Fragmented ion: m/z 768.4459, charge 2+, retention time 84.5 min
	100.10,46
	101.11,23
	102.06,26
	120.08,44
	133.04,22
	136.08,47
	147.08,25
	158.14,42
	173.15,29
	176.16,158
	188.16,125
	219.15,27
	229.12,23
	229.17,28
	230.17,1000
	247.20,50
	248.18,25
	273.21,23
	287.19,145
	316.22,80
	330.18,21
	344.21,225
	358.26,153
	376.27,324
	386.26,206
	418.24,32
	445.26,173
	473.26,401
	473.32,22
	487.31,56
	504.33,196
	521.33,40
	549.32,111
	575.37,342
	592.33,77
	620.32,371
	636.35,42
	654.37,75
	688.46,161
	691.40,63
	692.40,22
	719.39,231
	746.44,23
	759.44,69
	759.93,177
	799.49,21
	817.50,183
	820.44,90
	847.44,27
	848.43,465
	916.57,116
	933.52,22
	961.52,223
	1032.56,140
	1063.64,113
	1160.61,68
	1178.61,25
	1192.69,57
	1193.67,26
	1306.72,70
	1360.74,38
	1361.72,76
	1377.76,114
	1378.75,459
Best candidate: (tmt)-NEFVEIAQK(tmt) (secure, 99%)
Mods: a TMT 6/10/11-plex tag on the N-terminus and a TMT 6/10/11-plex tag on K9
Chemical formula: C64[13C]8H116N14[15N]2O20
Theoretical neutral mass: 1534.8761 Da
Measured neutral mass: 1534.877 Da
Residues whose order the peaks leave open: none
Assignments: 102.06 = Imm-E, 120.08 = Imm-F, 229.12 = internal VE, 230.17 = intact tag, 316.22 = a(1), 344.21 = b(1), 358.26 = y(1)-H2O, 376.27 = y(1), 445.26 = a(2), 473.26 = b(2), 487.31 = y(2)-NH3, 504.33 = y(2), 575.37 = y(3), 592.33 = a(3), 620.32 = b(3), 688.46 = y(4), 691.40 = a(4), 719.39 = b(4), 759.44 = precursor-H2O++, 759.93 = precursor-NH3++, 799.49 = y(5)-H2O, 817.50 = y(5), 820.44 = a(5), 848.43 = b(5), 916.57 = y(6), 933.52 = a(6), 961.52 = b(6), 1032.56 = b(7), 1063.64 = y(7), 1160.61 = b(8), 1192.69 = y(8)

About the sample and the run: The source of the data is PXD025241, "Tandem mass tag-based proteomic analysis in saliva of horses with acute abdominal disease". The sample under study is from Equus caballus. Digestion of the proteins employed trypsin. Spectra were acquired on Q Exactive Plus.